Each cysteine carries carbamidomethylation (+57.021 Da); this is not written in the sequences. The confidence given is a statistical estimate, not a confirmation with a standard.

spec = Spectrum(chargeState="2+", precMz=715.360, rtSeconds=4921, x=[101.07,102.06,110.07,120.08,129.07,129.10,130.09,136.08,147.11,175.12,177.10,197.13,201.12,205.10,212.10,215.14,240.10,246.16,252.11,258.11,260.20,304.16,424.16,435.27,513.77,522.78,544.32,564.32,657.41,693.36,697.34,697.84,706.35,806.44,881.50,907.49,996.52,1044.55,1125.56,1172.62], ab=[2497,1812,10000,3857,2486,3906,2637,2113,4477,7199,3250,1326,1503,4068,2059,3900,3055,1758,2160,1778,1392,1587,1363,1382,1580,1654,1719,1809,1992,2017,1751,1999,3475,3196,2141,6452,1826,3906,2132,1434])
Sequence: EQQHTLEEFIR
Assignment confidence: 0.99
Modifications: none | Explained intensity: 56% | Backbone bonds with an ion: 8 of 10 | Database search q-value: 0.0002 | Protein's organism: Caenorhabditis elegans | Measured neutral mass: 1428.705 Da
Interpreted peaks: y1 175.12; y3 435.27; y4 564.32; y5 693.36; y6 806.44; y7 907.49; y8 1044.55; y8^2 522.78; y9 1172.62; b2 258.11; y8-H2O^2 513.77; b2-H2O 240.10; a1 102.06; precursor-H2O^2 706.35; int TL-H2O 197.13; int TL 215.14; imm. Q 101.07; imm. H 110.07; imm. F 120.08

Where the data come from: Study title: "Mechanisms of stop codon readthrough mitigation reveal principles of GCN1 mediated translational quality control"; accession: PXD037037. The study's record names Caenorhabditis elegans and Homo sapiens. Digestion enzyme: trypsin. The instrument was Q Exactive HF, and the fragmentation method was HCD.